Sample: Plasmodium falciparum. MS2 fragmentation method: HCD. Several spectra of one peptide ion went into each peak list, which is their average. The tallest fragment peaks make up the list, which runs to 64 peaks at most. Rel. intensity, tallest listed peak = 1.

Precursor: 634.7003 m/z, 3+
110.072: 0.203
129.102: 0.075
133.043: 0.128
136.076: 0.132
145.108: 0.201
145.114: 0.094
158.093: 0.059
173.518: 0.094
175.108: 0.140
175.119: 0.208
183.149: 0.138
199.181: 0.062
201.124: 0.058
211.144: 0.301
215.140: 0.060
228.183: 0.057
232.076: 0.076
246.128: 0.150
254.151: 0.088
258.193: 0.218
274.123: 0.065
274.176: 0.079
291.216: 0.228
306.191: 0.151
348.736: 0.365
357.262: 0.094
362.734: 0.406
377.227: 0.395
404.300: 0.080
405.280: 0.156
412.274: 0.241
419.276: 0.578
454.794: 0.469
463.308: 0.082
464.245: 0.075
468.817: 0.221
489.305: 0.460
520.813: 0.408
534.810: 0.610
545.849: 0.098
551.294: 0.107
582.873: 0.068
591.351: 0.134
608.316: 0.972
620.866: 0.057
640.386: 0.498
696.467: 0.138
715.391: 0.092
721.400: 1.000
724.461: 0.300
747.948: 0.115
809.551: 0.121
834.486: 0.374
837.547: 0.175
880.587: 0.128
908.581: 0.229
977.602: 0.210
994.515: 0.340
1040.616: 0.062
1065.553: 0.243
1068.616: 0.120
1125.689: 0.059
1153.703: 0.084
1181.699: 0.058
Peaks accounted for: y1 (175.119); y4 (551.294); y5 (608.316); y6 (721.400); y7 (834.486); y8 (994.515); y9 (1065.553); b5²⁺ (306.191); b6 (724.461); b6²⁺ (362.734); b7 (837.547); b7²⁺ (419.276); b8 (908.581); b8²⁺ (454.794); b9 (1068.616); b9²⁺ (534.810); b10 (1181.699); b10²⁺ (591.351); y1-NH3 (158.093); a6 (696.467); a7 (809.551); a8 (880.587); a9 (1040.616); a10 (1153.703); internal PL-CO (183.149); internal PL (211.144); internal AC[+57.0215] (232.076); internal C[+57.0215]I-CO (246.128); internal VGP (254.151); internal C[+57.0215]I (274.123); imm C(cam) (133.043); whole tag (145.108)
Top hit: [+144.1021]-GRVGPLLAC[+57.0215]IIGTQFR, 99%
Mods: an iTRAQ 4-plex tag on the N-terminus and carbamidomethylation on C9
Calculated mass: 1901.0791 Da
Explained intensity: 61%